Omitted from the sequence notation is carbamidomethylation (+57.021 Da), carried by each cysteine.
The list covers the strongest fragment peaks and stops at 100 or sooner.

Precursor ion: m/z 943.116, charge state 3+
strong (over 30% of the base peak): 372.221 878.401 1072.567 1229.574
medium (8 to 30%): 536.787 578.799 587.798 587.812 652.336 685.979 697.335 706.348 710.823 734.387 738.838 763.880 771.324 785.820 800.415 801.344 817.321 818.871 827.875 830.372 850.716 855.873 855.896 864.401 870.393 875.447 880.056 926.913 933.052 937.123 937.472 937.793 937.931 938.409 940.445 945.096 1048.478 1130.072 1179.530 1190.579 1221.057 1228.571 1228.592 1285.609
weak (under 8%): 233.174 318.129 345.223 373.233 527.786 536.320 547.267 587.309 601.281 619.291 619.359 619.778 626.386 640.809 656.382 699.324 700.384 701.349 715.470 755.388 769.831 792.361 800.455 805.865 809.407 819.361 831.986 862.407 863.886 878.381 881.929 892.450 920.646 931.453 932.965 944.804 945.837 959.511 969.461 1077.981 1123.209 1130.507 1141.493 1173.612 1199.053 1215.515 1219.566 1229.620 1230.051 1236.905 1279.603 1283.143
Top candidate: IGTVSIFHMSDSYSETPLEDFVPQK
Est. probability: 60%
Alternatives: other (40%)
Ions assigned:
m/z 372.221: y3
m/z 1072.567: y9
m/z 536.787: y9++
m/z 1173.612: y10
m/z 587.309: y10++
m/z 827.875: b15++
m/z 878.401: b16++
m/z 926.913: b17++
m/z 1228.571: b22++
m/z 527.786: y9-H2O++
m/z 578.799: y10-NH3++
m/z 710.823: b13-H2O++
m/z 818.871: b15-H2O++
m/z 1219.566: b22-H2O++
m/z 937.123: precursor-H2O+++
m/z 318.129: internal SET
m/z 701.349: internal PLEDFV

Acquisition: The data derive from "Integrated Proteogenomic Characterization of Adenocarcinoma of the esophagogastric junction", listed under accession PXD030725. In terms of species, the sample is from Homo sapiens. The proteins were cleaved with trypsin. Instrument = autoflex.